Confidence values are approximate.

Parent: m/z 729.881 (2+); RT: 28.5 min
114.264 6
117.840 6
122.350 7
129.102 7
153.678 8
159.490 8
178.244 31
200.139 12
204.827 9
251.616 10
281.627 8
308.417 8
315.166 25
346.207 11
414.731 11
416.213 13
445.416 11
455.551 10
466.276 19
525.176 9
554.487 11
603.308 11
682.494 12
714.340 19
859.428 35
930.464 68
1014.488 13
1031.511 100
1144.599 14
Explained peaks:
m/z 346.21: y3 +AQK
m/z 603.31: y5 +QE
m/z 859.43: y7 +QQ
m/z 930.46: y8 +A
m/z 1031.51: y9 +T
m/z 1144.60: y10 +L
m/z 315.17: b3 +ISN
m/z 129.10: y1-H2O
m/z 714.34: y6-NH3
m/z 1014.49: y9-NH3
m/z 416.21: internal SNLT
Matches:
- ISNLTAQQQEAQK [confident]
Modifications: none | Chemical formula: C60H103N19O23 | Calculated mass: 1457.7474 Da | Explained intensity: 62% | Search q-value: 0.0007 | Source protein: Peptidoglycan hydrolase PcsB (pcsB, A0A0H2US70) | Protein positions: 41-53 | Neutral mass: 1457.747 Da | Residues the ladder does not order: I1-N3, Q9-E10, A11-K13

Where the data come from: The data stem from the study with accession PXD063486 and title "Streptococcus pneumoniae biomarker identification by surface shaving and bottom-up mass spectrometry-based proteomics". Organism: Streptococcus pneumoniae. Conditions of this sample: strain: CCUG 17113; material: intact cells (surface-shaved peptides); medium: Columbia agar with 5% horse blood; time: 18 h (stationary phase); extract: trypsin surface shaving; method: Orbitrap Fusion Lumos, DDA. Protein digestion was performed with trypsin.